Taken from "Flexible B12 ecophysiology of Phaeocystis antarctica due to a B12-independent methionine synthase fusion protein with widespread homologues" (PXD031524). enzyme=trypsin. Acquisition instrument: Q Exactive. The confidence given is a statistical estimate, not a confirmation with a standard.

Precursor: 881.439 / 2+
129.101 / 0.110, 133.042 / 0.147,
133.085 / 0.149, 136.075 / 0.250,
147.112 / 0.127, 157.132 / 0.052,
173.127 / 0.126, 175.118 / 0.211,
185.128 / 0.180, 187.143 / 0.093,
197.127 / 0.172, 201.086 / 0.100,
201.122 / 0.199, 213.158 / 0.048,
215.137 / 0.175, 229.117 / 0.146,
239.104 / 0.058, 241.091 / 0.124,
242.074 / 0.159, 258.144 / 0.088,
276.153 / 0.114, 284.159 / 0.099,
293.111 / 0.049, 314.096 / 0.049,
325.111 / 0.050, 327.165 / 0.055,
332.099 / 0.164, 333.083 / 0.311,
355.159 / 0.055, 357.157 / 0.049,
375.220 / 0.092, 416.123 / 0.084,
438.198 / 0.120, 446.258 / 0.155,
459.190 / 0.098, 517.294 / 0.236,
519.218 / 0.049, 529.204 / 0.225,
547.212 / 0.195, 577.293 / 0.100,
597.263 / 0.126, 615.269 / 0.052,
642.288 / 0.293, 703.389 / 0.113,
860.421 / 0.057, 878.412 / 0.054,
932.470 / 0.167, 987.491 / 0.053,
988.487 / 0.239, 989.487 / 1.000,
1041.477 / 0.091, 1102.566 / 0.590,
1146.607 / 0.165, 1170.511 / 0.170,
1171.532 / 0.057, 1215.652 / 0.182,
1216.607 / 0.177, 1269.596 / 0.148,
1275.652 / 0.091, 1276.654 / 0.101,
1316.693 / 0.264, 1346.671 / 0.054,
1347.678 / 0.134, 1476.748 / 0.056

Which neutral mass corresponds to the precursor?
1760.863 Da, obtained as 2 × (m/z − 1.00728).

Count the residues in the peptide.
The peptide is 18 residues long.

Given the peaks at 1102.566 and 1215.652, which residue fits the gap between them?
Observed difference: 113.086. Matching residue: leucine or isoleucine (L/I). Residue mass: 113.084.

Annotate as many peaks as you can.
147.112: y1 +K; 276.153: y2 +E; 375.220: y3 +V; 446.258: y4 +A; 517.294: y5 +A; 703.389: y7 +SV; 932.470: y10 +GGD; 989.487: y11 +G; 1102.566: y12 +I; 1215.652: y13 +I; 1316.693: y14 +T; 333.083: b3 +N[+0.9840]GC[+57.0215]; 547.212: b5 +IT; 129.101: y1-H2O; 258.144: y2-H2O; 529.204: b5-H2O; 642.288: b6-H2O; 519.218: a5; 187.143: internal IT-CO; 197.127: internal IT-H2O; 201.122: internal VE-CO; 215.137: internal IT; 229.117: internal VE; 133.042: immonium C(cam)

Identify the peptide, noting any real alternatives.
N[+0.9840]GC[+57.0215]ITIIGGGDSVAAVEK (98%)

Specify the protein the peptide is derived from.
Phosphoglycerate kinase (PANT1444_LOCUS16923, A0A7S0F4H3), residues 384 to 401.

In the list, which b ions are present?
b3 and b5.

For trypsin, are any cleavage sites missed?
Count: 0.